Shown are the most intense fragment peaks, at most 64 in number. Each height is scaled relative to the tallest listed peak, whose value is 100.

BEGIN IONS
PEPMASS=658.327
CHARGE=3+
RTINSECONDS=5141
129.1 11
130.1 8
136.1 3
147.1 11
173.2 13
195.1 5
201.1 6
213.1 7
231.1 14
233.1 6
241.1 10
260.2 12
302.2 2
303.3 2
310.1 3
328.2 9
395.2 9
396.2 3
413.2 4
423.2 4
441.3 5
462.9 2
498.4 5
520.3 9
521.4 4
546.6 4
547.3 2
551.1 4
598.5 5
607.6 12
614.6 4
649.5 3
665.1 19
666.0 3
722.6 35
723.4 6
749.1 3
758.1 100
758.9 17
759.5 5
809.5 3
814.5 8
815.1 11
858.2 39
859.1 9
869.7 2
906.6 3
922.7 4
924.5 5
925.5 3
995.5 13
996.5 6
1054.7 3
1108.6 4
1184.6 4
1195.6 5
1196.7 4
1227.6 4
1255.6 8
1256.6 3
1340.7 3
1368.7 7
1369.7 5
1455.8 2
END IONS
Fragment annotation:
mz,ion
147.1,y1
260.2,y2
423.2,y3
520.3,y4
551.1,y8++
607.6,y9++
665.1,y10++
722.6,y11++
758.1,y12++
814.5,y13++
858.2,y14++
922.7,y15++
129.1,y1-H2O
241.1,b2-H2O
328.2,b3-H2O
441.3,b4-H2O
231.1,a2
136.1,Imm-Y
521.4,y4 isotope
Best hit: EESLADDLFRYNPYLK
ID confidence: 99%
Elemental formula: C90H133N21O29 | Monoisotopic mass: 1971.9578 Da | Matched intensity: 57% | Backbone bonds with an ion: 12 of 15 | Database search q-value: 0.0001 | Taxon: Homo sapiens | Neutral mass: 1971.959 Da

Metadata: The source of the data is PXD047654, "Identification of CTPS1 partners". Sample origin: Homo sapiens. The sample: strain: HEK293T; material: cells; extract: GFP-Trap immunoprecipitate, on-bead tryptic digest. The sample was digested using trypsin. Acquisition: HCD on Orbitrap Fusion. MS2 resolution: low (0.5 m/z tolerance).